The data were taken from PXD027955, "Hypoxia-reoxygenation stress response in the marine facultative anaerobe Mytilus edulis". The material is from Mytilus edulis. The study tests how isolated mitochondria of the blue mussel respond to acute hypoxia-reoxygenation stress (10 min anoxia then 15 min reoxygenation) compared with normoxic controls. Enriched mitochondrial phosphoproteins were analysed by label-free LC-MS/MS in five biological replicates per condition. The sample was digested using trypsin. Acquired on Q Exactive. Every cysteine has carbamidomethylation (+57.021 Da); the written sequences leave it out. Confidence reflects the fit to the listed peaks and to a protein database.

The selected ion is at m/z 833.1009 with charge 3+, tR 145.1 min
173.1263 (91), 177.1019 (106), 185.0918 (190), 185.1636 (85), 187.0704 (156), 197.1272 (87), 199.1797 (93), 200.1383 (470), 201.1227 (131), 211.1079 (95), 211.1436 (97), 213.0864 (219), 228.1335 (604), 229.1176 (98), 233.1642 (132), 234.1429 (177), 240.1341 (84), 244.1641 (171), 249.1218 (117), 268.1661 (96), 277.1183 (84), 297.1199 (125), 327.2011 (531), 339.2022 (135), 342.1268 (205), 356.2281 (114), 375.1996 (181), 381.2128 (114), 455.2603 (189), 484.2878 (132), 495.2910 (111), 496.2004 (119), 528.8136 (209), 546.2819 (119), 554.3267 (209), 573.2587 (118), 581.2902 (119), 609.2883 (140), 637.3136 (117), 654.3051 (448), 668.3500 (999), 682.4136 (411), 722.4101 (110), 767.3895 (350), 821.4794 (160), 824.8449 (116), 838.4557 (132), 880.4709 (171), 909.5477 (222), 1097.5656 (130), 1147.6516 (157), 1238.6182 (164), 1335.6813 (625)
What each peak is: 234.1429 y2, 381.2128 y3, 654.3051 y6, 767.3895 y7, 880.4709 y8, 1238.6182 y11, 1335.6813 y12, 668.3500 y12²⁺, 228.1335 b2, 327.2011 b3, 455.2603 b4, 554.3267 b5, 821.4794 b8, 375.1996 y7-H2O²⁺, 211.1079 b2-NH3, 200.1383 a2, 185.0918 int(PD-CO), 197.1272 int(VP), 211.1436 int(LP), 213.0864 int(PD), 268.1661 int(PGL), 342.1268 int(PDE), 609.2883 int(PGLPDE)
Hits:
  NLVQVPGLPDEPPNFLIASDFSK (confidence 99%)
Modifications: none
Molecular formula: C115H177N27O35
Calculated mass: 2496.2900 Da
Observed mass: 2496.281 Da
Residues the ladder does not order: N1-L2, P6-L8, P9-E11, P13-F15, A18-D20, S22-K23